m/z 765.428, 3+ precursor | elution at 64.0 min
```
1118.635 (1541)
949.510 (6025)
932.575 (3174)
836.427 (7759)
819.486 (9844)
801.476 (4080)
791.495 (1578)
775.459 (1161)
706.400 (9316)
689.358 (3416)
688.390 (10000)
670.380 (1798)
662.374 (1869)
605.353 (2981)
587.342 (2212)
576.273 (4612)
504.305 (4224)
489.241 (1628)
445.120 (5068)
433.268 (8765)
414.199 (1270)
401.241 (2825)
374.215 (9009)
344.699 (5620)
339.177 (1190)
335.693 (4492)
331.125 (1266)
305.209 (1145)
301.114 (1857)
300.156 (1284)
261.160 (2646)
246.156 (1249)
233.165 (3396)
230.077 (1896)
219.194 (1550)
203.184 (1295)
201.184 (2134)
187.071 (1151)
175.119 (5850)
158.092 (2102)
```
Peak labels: [(175.119, "y1 +R"), (246.156, "y2 +A"), (374.215, "y3 +Q"), (489.241, "y4 +D"), (576.273, "y5 +S"), (689.358, "y6 +L"), (836.427, "y7 +F"), (949.510, "y8 +I"), (433.268, "b1 +[iTRAQ8plex]-Q"), (504.305, "b2 +A"), (605.353, "b3 +T"), (706.400, "b4 +T"), (819.486, "b5 +I"), (932.575, "b6 +I"), (1118.635, "b8 +AD"), (158.092, "y1-NH3"), (587.342, "b3-H2O"), (688.390, "b4-H2O"), (801.476, "b5-H2O"), (791.495, "a5"), (187.071, "internal AD"), (230.077, "internal DN"), (233.165, "internal IF-CO"), (261.160, "internal IF"), (300.156, "internal IAD"), (301.114, "internal ADN"), (331.125, "internal SDQ"), (414.199, "internal IADN"), (305.209, "intact tag")]
Possible identities:
* [iTRAQ8plex]-QATTIIADNIIFLSDQAR (confidence 0.99)
PTMs: an iTRAQ 8-plex tag on the N-terminus
Intensity explained: 80%
Bond coverage: 15 of 17
From protein: Single-stranded DNA-binding protein, mitochondrial (Ssbp1, P28042)
Location: 128-145
Precursor neutral mass: 2293.262 Da
Order taken from the database: A7-D8, N9-I10

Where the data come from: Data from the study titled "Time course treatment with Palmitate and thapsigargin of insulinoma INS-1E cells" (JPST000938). The sample was prepared from Rattus rattus. Recorded for this sample: material: INS-1E insulinoma cells; strain: INS-1E. The peptides result from digestion with trypsin. Instrument and fragmentation method: LTQ Orbitrap Velos, HCD.